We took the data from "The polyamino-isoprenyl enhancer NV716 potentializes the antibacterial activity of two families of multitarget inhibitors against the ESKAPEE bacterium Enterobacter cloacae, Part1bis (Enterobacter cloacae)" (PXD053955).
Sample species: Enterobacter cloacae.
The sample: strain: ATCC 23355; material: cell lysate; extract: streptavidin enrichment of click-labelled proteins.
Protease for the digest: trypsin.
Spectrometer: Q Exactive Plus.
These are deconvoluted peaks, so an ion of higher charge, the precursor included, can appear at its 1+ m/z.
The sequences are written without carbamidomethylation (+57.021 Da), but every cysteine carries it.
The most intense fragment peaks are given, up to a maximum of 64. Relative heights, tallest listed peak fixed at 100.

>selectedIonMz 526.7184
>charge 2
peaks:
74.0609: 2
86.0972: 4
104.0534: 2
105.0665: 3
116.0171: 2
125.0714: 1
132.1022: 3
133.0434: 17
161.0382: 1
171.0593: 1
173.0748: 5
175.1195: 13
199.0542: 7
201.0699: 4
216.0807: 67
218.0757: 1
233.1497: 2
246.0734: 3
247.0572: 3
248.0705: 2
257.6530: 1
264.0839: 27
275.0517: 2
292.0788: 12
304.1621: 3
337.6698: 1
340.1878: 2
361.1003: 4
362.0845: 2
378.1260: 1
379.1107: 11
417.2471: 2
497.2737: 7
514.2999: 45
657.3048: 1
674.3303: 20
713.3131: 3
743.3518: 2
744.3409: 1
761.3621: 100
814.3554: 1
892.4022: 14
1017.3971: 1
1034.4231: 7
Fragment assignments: 175.1195: y1 +R, 304.1621: y2 +E, 417.2471: y3 +L, 514.2999: y4 +P, 257.6530: y4 2+, 674.3303: y5 +C, 337.6698: y5 2+, 761.3621: y6 +S, 892.4022: y7 +M, 292.0788: b2 +CM, 379.1107: b3 +S, 497.2737: y4-NH3, 657.3048: y5-NH3, 743.3518: y6-H2O, 744.3409: y6-NH3, 361.1003: b3-H2O, 133.0434: a1, 264.0839: a2, 248.0705: internal-SC, 340.1878: internal-PLE, 86.0972: Imm-L/I, 104.0534: Imm-M
Hits:
#1 CMSCPLER 99%
Calculated monoisotopic mass: 1051.4249 Da | Error: -2.5 ppm | Observed mass: 1051.422 Da | Stretches of unproven order: none